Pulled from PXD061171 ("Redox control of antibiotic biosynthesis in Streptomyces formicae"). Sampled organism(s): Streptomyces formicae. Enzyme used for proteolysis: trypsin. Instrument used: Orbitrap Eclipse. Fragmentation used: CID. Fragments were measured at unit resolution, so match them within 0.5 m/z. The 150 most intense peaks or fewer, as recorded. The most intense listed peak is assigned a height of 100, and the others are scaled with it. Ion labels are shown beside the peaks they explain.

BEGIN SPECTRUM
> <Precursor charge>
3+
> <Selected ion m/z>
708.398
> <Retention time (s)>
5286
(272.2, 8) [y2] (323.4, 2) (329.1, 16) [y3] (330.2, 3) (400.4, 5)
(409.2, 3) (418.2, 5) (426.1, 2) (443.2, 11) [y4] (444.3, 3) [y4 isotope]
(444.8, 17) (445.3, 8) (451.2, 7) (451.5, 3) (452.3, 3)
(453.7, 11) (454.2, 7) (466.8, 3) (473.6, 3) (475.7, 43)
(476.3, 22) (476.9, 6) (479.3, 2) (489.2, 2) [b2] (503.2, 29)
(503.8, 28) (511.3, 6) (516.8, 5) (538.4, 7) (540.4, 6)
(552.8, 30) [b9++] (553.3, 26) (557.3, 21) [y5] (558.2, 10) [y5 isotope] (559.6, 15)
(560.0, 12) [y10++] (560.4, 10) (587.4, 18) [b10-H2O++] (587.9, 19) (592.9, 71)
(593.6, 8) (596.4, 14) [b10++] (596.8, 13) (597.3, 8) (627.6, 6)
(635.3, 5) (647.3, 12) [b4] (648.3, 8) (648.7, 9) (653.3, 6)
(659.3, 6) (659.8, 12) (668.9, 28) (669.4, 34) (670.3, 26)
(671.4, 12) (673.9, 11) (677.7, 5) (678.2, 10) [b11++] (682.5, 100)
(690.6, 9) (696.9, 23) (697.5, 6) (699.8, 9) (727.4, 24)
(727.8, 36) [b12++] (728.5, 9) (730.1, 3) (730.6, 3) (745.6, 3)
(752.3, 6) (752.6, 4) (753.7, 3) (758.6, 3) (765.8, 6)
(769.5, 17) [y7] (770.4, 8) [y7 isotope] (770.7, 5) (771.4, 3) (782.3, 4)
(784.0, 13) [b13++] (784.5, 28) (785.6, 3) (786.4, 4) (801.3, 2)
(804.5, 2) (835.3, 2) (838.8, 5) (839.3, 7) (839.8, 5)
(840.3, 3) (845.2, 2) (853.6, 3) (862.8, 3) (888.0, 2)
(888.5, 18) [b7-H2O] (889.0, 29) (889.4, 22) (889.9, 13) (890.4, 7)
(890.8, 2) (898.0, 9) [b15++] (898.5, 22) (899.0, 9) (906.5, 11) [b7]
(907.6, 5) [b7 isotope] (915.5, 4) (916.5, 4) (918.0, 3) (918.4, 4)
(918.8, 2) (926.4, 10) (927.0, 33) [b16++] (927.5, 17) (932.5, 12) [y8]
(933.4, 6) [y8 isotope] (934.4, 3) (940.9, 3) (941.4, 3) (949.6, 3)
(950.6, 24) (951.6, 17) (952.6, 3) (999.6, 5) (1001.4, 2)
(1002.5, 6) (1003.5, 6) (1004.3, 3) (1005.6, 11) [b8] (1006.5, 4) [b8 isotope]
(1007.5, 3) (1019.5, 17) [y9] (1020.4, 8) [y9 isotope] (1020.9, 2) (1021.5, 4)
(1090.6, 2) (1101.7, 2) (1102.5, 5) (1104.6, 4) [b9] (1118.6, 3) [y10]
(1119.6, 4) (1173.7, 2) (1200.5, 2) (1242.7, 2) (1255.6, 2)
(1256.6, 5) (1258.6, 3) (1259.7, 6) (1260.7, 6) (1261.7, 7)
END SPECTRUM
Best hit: (+304.21)-LAGTSTAVVSYVINNGPR
How sure: strong
Mods: a TMTpro tag on the N-terminus
Monoisotopic mass: 2122.1707 Da
Backbone bonds with an ion: 12 of 17
Order taken from the database: L1-A2, G3-T4, S5-A7, P17-R18